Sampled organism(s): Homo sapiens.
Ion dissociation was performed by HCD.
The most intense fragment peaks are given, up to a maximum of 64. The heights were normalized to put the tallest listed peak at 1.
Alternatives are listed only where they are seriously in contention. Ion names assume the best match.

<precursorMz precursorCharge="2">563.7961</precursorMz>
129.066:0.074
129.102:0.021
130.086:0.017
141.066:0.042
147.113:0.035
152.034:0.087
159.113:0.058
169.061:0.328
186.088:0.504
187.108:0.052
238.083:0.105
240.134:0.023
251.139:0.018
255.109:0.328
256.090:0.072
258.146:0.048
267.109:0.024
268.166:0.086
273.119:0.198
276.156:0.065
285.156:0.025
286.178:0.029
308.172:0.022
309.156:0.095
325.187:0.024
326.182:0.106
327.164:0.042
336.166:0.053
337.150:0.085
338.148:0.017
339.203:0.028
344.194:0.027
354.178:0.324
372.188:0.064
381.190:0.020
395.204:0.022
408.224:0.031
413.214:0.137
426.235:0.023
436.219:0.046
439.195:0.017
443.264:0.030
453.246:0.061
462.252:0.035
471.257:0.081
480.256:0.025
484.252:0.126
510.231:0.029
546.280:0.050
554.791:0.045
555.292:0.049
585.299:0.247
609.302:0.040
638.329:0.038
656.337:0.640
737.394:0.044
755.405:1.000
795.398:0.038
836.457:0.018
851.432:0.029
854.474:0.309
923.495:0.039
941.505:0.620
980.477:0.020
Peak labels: [(129.102, "y1-H2O"), (130.086, "y1-NH3"), (147.113, "y1"), (159.113, "int. SV-CO"), (169.061, "b2-NH3"), (186.088, "b2"), (187.108, "int. SV"), (255.109, "b3-H2O"), (256.090, "b3-NH3"), (258.146, "y2-H2O"), (267.109, "int. HE"), (268.166, "int. SVV-H2O"), (273.119, "b3"), (276.156, "y2"), (286.178, "int. SVV"), (338.148, "int. AHE"), (344.194, "a4"), (354.178, "b4-H2O"), (372.188, "b4"), (381.190, "int. ATAH"), (395.204, "y3-H2O"), (413.214, "y3"), (439.195, "int. TAHE"), (443.264, "a5"), (453.246, "b5-H2O"), (462.252, "y9-H2O++"), (471.257, "b5"), (484.252, "y4"), (554.791, "precursor-H2O++"), (555.292, "precursor-H2O++ M+1"), (585.299, "y5"), (638.329, "y6-H2O"), (656.337, "y6"), (737.394, "y7-H2O"), (755.405, "y7"), (836.457, "y8-H2O"), (851.432, "b9"), (854.474, "y8"), (923.495, "y9-H2O"), (941.505, "y9"), (980.477, "b10")]
Candidate peptides:
  GQSVVATAHEK | 0.99
Elemental formula: C47H79N15O17 | Theoretical neutral mass: 1125.5778 Da | Error: -0.2 ppm | Matched intensity: 84% | Backbone bonds with an ion: 9 of 10 | Protein match: Amyloid-beta A4 precursor protein-binding family A member 2 (APBA2, Q99767) | Residues: 705-715 | Protein's organism: Homo sapiens | Observed mass: 1125.578 Da | Order not fixed by the main ion series: G1-Q2